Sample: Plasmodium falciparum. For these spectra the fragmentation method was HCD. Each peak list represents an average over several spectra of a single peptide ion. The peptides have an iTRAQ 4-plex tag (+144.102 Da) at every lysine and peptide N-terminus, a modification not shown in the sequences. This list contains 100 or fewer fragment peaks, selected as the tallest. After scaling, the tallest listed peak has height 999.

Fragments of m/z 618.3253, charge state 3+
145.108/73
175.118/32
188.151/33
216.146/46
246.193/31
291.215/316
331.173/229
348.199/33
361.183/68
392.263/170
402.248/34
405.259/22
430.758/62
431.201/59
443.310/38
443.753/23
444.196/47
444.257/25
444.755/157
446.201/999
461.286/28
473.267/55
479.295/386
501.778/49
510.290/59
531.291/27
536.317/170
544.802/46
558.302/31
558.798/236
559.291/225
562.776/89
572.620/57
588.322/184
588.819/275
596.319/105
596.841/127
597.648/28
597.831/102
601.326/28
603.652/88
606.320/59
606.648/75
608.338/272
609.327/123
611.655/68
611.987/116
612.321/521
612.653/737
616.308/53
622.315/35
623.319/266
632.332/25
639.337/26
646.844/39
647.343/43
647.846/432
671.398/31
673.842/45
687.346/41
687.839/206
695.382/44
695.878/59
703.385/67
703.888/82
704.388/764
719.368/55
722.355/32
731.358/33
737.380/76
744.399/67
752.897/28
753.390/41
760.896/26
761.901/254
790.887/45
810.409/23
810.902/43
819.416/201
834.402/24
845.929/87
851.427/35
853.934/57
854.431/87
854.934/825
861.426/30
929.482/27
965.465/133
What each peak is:
145.108: intact tag
188.151: a1
216.146: b1
291.215: y1
331.173: b2
392.263: y2
443.310: internal-LGK
444.755: b6^2+
446.201: b3
461.286: y3-18
473.267: b7^2+
479.295: y3
501.778: b8^2+
558.798: b9^2+
559.291: b9^2+ isotope
608.338: y4
612.321: parent-18^3+
612.653: parent-17^3+
616.308: b5
623.319: b10^2+
639.337: y10-17^2+
647.846: y10^2+
687.839: b11^2+
695.382: y11-18^2+
695.878: y11-17^2+
704.388: y11^2+
719.368: y5-18
722.355: b12-18^2+
731.358: b12^2+
737.380: y5
752.897: y12-18^2+
753.390: y12-17^2+
761.901: y12^2+
810.409: y13-18^2+
810.902: y13-17^2+
819.416: y13^2+
834.402: y6-17
851.427: y6
965.465: y8
Ranked matches:
#1 ADDLGKGGNEESTK (high)
Calculated mass: 1851.9540 Da
Intensity explained: 65%
Bonds covered: 13 of 13